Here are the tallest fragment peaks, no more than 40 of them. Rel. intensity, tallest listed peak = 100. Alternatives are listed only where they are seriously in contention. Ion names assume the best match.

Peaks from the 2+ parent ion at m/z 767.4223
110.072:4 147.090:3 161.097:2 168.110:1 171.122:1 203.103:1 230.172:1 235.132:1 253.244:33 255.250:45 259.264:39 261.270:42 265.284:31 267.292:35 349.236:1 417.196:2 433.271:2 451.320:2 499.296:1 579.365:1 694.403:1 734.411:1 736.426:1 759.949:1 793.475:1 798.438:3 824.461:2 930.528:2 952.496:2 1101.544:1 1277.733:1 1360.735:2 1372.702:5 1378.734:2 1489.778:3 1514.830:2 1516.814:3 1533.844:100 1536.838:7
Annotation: 433.271 (b1) | 451.320 (y1) | 736.426 (b4) | 798.438 (y4) | 952.496 (b6) | 1533.844 (precursor)
ID: (tmtpro)-QTTTSEMK(tmtpro) (prob. 90%)
Modifications: a TMTpro tag on the N-terminus and a TMTpro tag on K8
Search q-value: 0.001

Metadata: The biological material was derived from Cricetulus griseus. The sample: run type: fraction series; strain: CHO-K1 GS; material: cells; extract: tryptic peptides, high pH reversed-phase fraction; fraction: fraction 2. Digestion enzyme: trypsin. For these measurements the instrument was timsTOF Pro.